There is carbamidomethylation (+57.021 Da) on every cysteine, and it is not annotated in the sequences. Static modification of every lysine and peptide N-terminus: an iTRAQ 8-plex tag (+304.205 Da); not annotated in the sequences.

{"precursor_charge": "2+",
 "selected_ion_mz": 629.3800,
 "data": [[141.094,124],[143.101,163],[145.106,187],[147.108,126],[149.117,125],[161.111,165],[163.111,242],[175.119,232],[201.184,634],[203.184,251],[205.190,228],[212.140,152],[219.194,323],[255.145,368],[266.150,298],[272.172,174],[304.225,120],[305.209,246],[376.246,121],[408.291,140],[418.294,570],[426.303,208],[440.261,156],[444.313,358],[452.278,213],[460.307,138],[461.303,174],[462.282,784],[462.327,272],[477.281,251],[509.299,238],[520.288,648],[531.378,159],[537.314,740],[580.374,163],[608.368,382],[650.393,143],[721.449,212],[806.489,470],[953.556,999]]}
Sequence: FGVLPPAPR
Estimated confidence: 0.99
Competing matches: none close
Mods: only the fixed ones | Error: -7.4 ppm | Matched intensity: 40% | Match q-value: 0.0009 | From protein: Ribosomal protein S16 (PTTT1_LOCUS46851, A0A8J9T583) | Taxon: Phaeodactylum tricornutum | Observed mass: 1256.745 Da | Stretches of unproven order: P6-A7
Interpreted peaks: 175.119 y1 | 255.145 y2-NH3 | 266.150 internal PPA | 272.172 y2 | 305.209 whole tag | 440.261 y4 | 452.278 b1 | 509.299 b2 | 520.288 y5-NH3 | 537.314 y5 | 580.374 a3 | 608.368 b3 | 650.393 y6 | 721.449 b4 | 806.489 y8

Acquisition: Sample: Phaeodactylum tricornutum. Digested with trypsin. Measured on LTQ Orbitrap Velos.